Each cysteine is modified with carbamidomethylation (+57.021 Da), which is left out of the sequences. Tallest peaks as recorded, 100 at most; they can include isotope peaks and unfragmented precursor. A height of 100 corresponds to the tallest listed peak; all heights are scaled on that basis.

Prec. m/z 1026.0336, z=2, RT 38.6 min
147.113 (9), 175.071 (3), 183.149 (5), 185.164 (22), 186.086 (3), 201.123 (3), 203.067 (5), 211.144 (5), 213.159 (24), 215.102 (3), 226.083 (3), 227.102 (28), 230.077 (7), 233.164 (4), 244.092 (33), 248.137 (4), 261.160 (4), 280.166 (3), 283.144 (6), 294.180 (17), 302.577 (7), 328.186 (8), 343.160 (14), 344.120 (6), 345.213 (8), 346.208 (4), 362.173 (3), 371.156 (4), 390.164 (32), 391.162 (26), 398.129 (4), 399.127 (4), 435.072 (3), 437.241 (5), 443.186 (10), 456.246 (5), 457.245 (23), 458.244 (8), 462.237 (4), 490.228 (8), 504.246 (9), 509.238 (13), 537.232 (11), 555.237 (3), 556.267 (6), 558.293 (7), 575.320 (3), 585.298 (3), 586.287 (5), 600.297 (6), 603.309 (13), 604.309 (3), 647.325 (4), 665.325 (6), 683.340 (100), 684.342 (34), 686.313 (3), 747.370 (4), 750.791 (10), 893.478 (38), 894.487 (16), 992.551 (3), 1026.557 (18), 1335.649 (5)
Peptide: IVDQFINDNVPIPEYFK
Match confidence: 99%
Other contenders: none close
Mods: none
Error: +5.6 ppm
Explained intensity: 80%
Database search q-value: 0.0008
From protein: Fumarate hydratase (PF3D7_0927300, Q8I2N6)
Residues: 539-555
Neutral mass: 2050.053 Da
Peaks accounted for:
147.113,y(1)
183.149,int(PI-CO)
185.164,a(2)
211.144,int(PI)
213.159,b(2)
215.102,int(VD)
227.102,int(PE)
230.077,int(ND)
233.164,int(FI-CO)
244.092,int(DQ)
261.160,int(FI)
294.180,y(2)
328.186,b(3)
343.160,int(VDQ)
344.120,int(NDN)
390.164,int(PEY)
391.162,int(DQF)
437.241,int(PIPE)
443.186,int(NDNV)
456.246,b(4)
457.245,y(3)
458.244,y(3) 13C
490.228,int(VDQF)
504.246,int(DQFI)
537.232,int(PEYF)
575.320,a(5)
585.298,b(5)-H2O
586.287,y(4)
603.309,b(5)
604.309,b(5) 13C
665.325,y(5)-H2O
683.340,y(5)
684.342,y(5) 13C
747.370,int(PIPEYF)
893.478,y(7)
894.487,y(7) 13C
992.551,y(8)
1335.649,y(11)

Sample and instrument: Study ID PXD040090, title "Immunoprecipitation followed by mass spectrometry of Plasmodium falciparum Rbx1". The sample under study is from Plasmodium falciparum 3D7. Sample details: genotype: episomal PfRbx1-myc expression; treatment: Myc-Trap immunoprecipitation; extract: anti-Myc immunoprecipitate eluate. Enzyme: trypsin. Spectra from Q Exactive HF, fragmentation method HCD.